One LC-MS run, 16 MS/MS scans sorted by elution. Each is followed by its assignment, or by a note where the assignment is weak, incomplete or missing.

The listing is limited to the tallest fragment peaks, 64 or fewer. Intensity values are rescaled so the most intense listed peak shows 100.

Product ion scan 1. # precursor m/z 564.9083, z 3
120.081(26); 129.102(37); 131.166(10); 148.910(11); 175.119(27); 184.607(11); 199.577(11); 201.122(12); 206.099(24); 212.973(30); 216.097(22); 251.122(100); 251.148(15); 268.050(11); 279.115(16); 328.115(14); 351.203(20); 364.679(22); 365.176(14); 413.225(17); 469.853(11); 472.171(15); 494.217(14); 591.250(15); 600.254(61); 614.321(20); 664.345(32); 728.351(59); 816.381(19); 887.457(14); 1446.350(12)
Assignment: MFTNPDN[+0.9840]GSPAM[+15.9949]THR [40%]
What each peak is: y1 = 175.119 | y3 = 413.225 | y6 = 728.351 | y6++ = 364.679 | y9++ = 494.217 | y11++ = 600.254 | b2 = 279.115 | b5 = 591.250 | a2 = 251.122 | internal TN = 216.097 | internal PDN[+0.9840] = 328.115 | Imm-F = 120.081

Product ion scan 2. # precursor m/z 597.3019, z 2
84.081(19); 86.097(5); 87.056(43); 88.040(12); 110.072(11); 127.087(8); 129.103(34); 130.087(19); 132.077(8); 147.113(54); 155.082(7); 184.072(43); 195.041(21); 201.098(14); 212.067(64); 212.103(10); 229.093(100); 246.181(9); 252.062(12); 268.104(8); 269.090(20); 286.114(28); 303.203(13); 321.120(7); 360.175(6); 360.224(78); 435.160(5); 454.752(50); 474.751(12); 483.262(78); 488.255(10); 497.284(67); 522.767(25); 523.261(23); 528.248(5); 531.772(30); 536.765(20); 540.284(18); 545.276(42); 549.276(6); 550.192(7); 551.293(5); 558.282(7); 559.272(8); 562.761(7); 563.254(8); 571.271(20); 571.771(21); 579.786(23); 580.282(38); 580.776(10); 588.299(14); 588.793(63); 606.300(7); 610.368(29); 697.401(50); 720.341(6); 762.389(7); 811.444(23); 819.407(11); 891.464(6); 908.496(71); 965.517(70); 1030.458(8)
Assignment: NNGPNSLHGGVK [99%]
Mods: none
Precursor error: -4.7 ppm
Species: Bos taurus
Residues whose order the peaks leave open: none
What each peak is: y1 = 147.113 | y2 = 246.181 | y3 = 303.203 | y4 = 360.224 | y5 = 497.284 | y6 = 610.368 | y7 = 697.401 | y8 = 811.444 | y9 = 908.496 | y9++ = 454.752 | y10 = 965.517 | y10++ = 483.262 | y11++ = 540.284 | b2 = 229.093 | b3 = 286.114 | y1-H2O = 129.103 | y1-NH3 = 130.087 | y9-NH3 = 891.464 | y10-NH3++ = 474.751 | y11-NH3++ = 531.772 | b2-NH3 = 212.067 | b3-H2O = 268.104 | b3-NH3 = 269.090 | a1 = 87.056 | a2 = 201.098 | precursor-H2O++ = 588.299 | precursor-NH3++ = 588.793 | internal GP-CO = 127.087 | internal GP = 155.082 | internal PN = 212.103 | internal PNSLH = 549.276 | internal PNSLHG = 606.300 | Imm-K-NH3 = 84.081 | Imm-L/I = 86.097 | Imm-H = 110.072

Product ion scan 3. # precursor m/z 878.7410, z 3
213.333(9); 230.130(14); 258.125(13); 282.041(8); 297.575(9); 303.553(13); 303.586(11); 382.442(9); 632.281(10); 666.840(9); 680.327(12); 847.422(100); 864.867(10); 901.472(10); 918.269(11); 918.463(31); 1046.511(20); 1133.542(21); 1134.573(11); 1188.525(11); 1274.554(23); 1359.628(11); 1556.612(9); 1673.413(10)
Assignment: WASEASGKPSASDPESGAAPTVNSSSR as its M+1 isotope [60%]
What each peak is: y8 = 847.422 | y9 = 918.463 | y11 = 1046.511 | y12 = 1133.542 | y14 = 1359.628 | y14++ = 680.327 | y25++ = 1188.525 | b2 = 258.125 | b13 = 1274.554 | a2 = 230.130

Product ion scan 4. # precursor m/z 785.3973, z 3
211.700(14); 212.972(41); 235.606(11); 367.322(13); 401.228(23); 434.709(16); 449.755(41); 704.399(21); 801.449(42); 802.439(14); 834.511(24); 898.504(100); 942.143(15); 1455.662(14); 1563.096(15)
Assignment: no confident match

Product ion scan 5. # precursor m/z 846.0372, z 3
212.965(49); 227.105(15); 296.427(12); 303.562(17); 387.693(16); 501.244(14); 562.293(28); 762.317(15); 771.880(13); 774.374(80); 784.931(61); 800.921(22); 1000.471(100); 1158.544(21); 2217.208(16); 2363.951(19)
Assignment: YQNLENDEDGAQASPEPDGGVSSR as its M+1 isotope [60%]
What each peak is: y6 = 562.293 | y8 = 774.374 | y8++ = 387.693 | y10 = 1000.471 | y12 = 1158.544 | b4-H2O = 501.244 | internal PE = 227.105

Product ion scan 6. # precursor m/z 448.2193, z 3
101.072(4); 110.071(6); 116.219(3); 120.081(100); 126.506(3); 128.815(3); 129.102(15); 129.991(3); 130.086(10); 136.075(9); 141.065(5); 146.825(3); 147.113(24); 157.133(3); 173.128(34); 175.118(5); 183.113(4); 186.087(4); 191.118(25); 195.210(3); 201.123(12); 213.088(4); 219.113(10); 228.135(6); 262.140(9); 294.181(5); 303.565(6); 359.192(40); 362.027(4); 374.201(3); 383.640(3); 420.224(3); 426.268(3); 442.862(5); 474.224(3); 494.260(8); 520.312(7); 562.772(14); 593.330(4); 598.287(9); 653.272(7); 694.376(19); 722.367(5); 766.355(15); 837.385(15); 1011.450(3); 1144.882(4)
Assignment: FAIYRW[+31.9898]DPDK [85%]
Mods: dioxidation on W6
Precursor error: +0.5 ppm
Species: Bos taurus
Residues whose order the peaks leave open: Y4-W6
What each peak is: y1 = 147.113 | y2 = 262.140 | y3 = 359.192 | y4 = 474.224 | y7 = 1011.450 | y8++ = 562.772 | y9++ = 598.287 | b2 = 219.113 | y1-H2O = 129.102 | y1-NH3 = 130.086 | a2 = 191.118 | internal DP = 213.088 | internal YRW[+31.9898]D = 653.272 | Imm-F = 120.081 | Imm-Y = 136.075

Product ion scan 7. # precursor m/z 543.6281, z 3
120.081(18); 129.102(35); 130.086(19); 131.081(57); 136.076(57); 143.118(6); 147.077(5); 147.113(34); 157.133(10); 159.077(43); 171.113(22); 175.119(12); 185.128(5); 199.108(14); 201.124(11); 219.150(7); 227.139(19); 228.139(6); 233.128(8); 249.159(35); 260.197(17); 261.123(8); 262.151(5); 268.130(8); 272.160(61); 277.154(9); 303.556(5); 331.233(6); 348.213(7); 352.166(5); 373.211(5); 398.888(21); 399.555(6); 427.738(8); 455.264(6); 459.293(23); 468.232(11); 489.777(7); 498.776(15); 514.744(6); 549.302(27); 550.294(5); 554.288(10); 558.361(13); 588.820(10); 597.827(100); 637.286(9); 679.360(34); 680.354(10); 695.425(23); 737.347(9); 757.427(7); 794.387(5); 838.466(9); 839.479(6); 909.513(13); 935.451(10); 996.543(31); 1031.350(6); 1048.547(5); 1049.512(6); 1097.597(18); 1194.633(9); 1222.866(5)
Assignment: SAIYPTSAE[+14.0157]HVGAALK [90%]
Mods: methylation on E9
Precursor error: +3.4 ppm
Species: Bos taurus
Residues whose order the peaks leave open: S1-A2, A8-E9, G12-A13
What each peak is: y1 = 147.113 | y2 = 260.197 | y3 = 331.233 | y5 = 459.293 | y6 = 558.361 | y7 = 695.425 | y7++ = 348.213 | y9 = 909.513 | y9++ = 455.264 | y10 = 996.543 | y10++ = 498.776 | y11 = 1097.597 | y11++ = 549.302 | y12 = 1194.633 | y12++ = 597.827 | y13++ = 679.360 | b2 = 159.077 | b3 = 272.160 | y1-H2O = 129.102 | y1-NH3 = 130.086 | y10-H2O++ = 489.777 | y12-H2O++ = 588.820 | a2 = 131.081 | internal AI-CO = 157.133 | internal PT-CO = 171.113 | internal AI = 185.128 | internal PT = 199.108 | internal YP-CO = 233.128 | internal IY-CO = 249.159 | internal YP = 261.123 | internal IY = 277.154 | Imm-Y = 136.076

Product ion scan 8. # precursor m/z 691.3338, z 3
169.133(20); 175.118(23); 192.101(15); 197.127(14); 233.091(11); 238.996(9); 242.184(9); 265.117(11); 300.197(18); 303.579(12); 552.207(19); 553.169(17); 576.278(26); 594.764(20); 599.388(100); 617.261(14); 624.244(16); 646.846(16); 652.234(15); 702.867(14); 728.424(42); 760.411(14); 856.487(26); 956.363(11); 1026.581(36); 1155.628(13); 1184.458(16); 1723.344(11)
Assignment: YTC[+47.9847]HVQHEGLQEPLTLR [85%]
Mods: trioxidation on C3
Precursor error: +0.1 ppm
Residues whose order the peaks leave open: Y1-T2, C3-H4, P13-L16
What each peak is: y1 = 175.118 | y5 = 599.388 | y5++ = 300.197 | y6 = 728.424 | y7 = 856.487 | y9 = 1026.581 | y10 = 1155.628 | y11++ = 646.846 | y13++ = 760.411 | b2 = 265.117 | b4 = 553.169 | b5 = 652.234 | b9++ = 552.207 | a5 = 624.244

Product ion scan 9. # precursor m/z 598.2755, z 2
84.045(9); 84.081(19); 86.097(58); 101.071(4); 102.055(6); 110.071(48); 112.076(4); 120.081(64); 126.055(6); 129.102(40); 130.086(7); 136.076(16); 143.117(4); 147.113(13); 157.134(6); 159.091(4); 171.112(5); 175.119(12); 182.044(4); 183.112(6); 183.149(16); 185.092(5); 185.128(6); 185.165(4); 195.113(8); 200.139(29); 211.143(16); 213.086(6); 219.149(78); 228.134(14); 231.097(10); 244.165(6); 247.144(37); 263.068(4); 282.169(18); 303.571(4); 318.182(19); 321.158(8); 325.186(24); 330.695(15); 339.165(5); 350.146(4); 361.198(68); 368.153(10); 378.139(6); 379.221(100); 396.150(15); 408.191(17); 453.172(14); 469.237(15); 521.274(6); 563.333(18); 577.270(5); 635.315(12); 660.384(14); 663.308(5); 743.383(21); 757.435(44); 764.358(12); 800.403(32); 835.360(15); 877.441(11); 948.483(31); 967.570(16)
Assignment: unassigned

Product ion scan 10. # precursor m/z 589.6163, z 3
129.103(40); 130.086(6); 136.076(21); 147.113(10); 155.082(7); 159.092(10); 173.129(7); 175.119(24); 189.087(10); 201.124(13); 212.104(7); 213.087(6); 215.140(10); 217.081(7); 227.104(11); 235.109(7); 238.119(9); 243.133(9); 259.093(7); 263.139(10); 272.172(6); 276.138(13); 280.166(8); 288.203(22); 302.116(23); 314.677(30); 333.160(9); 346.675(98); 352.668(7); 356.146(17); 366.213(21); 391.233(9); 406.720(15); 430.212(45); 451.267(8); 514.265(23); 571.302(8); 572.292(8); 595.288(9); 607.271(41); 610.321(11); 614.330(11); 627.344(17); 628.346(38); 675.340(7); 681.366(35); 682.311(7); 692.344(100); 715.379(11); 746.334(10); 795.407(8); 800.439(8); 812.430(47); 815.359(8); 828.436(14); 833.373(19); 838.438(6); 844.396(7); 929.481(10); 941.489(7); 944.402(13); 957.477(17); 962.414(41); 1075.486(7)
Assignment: DTKDFPEELPGM[+15.9949]KPF [98%]
Mods: oxidation on M12
Precursor error: +2.1 ppm
Species: Bos taurus
Residues whose order the peaks leave open: D1-T2, K3-F5, G11-M12, P14-F15
What each peak is: y2 = 263.139 | y3 = 391.233 | y5 = 595.288 | y6 = 692.344 | y6++ = 346.675 | b2 = 217.081 | b5 = 607.271 | b6++ = 352.668 | b7 = 833.373 | b8 = 962.414 | b9 = 1075.486 | y6-CH4SO = 628.346 | y6-CH4SO++ = 314.677 | b7-H2O = 815.359 | b8-H2O = 944.402 | a2 = 189.087 | internal PGM[+15.9949] = 302.116 | internal GM[+15.9949]K = 333.160 | internal PEE = 356.146 | internal PGM[+15.9949]K = 430.212

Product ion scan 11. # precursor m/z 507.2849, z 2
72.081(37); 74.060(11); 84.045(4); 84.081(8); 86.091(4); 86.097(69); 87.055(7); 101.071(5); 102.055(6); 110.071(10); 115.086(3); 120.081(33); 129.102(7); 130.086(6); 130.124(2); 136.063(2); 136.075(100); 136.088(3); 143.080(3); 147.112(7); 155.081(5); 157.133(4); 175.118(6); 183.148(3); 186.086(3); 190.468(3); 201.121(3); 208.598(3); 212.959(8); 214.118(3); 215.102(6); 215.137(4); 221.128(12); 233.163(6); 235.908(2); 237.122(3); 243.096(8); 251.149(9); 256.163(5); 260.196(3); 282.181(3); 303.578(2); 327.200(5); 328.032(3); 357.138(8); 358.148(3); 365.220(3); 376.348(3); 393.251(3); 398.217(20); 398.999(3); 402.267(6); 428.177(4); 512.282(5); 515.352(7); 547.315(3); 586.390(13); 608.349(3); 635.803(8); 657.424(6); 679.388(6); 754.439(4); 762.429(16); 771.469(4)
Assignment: [+27.9949]-DVNAAIAAIK [85%]
Mods: formylation on the N-terminus
Precursor error: -0.1 ppm
Species: Bos taurus
Residues whose order the peaks leave open: D1-V2
What each peak is: y1 = 147.112 | y2 = 260.196 | y4 = 402.267 | y5 = 515.352 | y6 = 586.390 | y7 = 657.424 | y8 = 771.469 | b2 = 243.096 | b3 = 357.138 | b4 = 428.177 | y1-H2O = 129.102 | y1-NH3 = 130.086 | y8-NH3 = 754.439 | a2 = 215.102 | internal AAI = 256.163 | internal AAIA = 327.200 | Imm-V = 72.081 | Imm-K-NH3 = 84.081 | Imm-L/I = 86.097 | Imm-N = 87.055

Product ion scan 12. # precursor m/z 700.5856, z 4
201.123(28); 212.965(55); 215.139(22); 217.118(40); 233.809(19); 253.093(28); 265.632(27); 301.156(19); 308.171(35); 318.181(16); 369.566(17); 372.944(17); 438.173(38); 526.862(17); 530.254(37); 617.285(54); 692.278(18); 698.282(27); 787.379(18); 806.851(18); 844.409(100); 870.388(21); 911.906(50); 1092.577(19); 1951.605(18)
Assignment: DHGGAPYTNDVYHLAQTLGGLSPEER as its M+2 isotope [85%]
Mods: none
Species: Bos taurus
Residues whose order the peaks leave open: D1-H2, G3-A5, P6-Y7, T8-Q16, T17-L18, G20-L21, P23-R26
What each peak is: y4 = 530.254 | y4++ = 265.632 | y5 = 617.285 | y7 = 787.379 | y8 = 844.409 | b2 = 253.093 | b5 = 438.173 | b7 = 698.282 | b16++ = 870.388 | b17-H2O++ = 911.906 | internal LS = 201.123 | internal TL = 215.139

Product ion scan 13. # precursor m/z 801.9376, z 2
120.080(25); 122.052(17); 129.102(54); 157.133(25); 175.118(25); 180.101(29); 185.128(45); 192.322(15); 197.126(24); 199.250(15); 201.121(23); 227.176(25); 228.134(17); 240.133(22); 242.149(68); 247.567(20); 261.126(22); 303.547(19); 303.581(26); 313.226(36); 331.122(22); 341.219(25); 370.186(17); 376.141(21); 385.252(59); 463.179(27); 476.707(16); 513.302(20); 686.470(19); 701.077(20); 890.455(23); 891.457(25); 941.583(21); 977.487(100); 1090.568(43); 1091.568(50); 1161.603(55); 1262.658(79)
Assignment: LAGVTALSC[+71.0371]W[+31.9898]LPLR [90%]
Mods: propionamide on C9 and dioxidation on W10
Precursor error: +0.4 ppm
Species: Bos taurus
Residues whose order the peaks leave open: L1-A2, C9-L11, P12-L13
What each peak is: y1 = 175.118 | y3 = 385.252 | y6 = 890.455 | y7 = 977.487 | y8 = 1090.568 | y9 = 1161.603 | y10 = 1262.658 | b2 = 185.128 | b3 = 242.149 | b4 = 341.219 | b6 = 513.302 | a2 = 157.133 | internal VT = 201.121 | internal AGV = 228.134 | y6 isotope = 891.457 | y8 isotope = 1091.568

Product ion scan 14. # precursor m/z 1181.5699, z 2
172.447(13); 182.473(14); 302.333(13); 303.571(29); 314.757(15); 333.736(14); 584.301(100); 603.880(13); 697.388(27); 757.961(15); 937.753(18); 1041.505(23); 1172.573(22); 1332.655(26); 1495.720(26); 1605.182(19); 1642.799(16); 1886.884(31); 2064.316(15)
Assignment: LAGFSPFFYYQSQELPN[-17.0265]GSVK [35%]
What each peak is: y6 = 584.301 | y7 = 697.388 | y10 = 1041.505 | y12 = 1332.655 | y13 = 1495.720 | y14 = 1642.799 | y16 = 1886.884 | precursor-H2O++ = 1172.573

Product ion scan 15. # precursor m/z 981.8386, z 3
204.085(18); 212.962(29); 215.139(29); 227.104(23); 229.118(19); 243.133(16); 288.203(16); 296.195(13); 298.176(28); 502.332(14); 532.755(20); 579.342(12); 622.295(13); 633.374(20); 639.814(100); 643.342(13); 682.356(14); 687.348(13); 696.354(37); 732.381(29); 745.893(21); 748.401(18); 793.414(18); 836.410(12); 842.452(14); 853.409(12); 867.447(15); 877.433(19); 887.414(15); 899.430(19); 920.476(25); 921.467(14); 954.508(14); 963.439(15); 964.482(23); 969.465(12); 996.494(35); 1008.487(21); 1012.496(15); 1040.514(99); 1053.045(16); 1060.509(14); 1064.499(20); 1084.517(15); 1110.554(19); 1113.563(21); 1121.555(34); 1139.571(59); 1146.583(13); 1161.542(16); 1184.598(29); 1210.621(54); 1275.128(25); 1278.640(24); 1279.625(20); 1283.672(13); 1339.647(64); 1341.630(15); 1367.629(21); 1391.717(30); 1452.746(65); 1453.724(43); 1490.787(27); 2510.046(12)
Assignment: LTTSM[+15.9949]KELSGVDLVIEAVYEDMNLKK as its M+1 isotope [99%]
Mods: oxidation on M5
Species: Bos taurus
Residues whose order the peaks leave open: L1-T2, T3-L8, S9-D12, N23-K26
What each peak is: y4 = 502.332 | y5 = 633.374 | y6 = 748.401 | y7 = 877.433 | y8 = 1040.514 | y9 = 1139.571 | y10 = 1210.621 | y11 = 1339.647 | y12 = 1452.746 | b2 = 215.139 | b8 = 920.476 | b12 = 1278.640 | b12++ = 639.814 | b13 = 1391.717 | b13++ = 696.354 | b14 = 1490.787 | b14++ = 745.893 | y9-H2O = 1121.555 | b3-H2O = 298.176 | b11-NH3 = 1146.583 | b13-H2O++ = 687.348 | b15-H2O++ = 793.414 | internal DL = 229.118 | internal EL = 243.133

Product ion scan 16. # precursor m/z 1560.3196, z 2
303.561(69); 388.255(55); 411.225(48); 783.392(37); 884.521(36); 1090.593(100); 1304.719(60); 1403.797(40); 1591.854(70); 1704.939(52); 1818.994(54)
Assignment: GFDQAPVVDESGVILGMVTLGNMLSSLLAGK as its M+1 isotope [60%]
What each peak is: y4 = 388.255 | y11 = 1090.593 | y13 = 1304.719 | y14 = 1403.797 | y16 = 1591.854 | y17 = 1704.939 | internal PVVD = 411.225

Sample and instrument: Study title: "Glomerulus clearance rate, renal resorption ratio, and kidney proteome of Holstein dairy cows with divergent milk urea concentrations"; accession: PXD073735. The biological material was derived from Bos taurus. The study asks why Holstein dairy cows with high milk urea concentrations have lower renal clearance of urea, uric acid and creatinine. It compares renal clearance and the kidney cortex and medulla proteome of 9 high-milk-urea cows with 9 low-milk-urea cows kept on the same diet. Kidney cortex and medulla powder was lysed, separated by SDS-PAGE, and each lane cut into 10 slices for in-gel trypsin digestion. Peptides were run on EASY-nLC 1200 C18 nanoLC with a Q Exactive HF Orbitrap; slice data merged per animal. Recorded for this sample: strain: German Holstein; material: kidney cortex and medulla; medium: total mixed ration, 15% crude protein. Proteins were digested with trypsin. Measured on Q Exactive HF.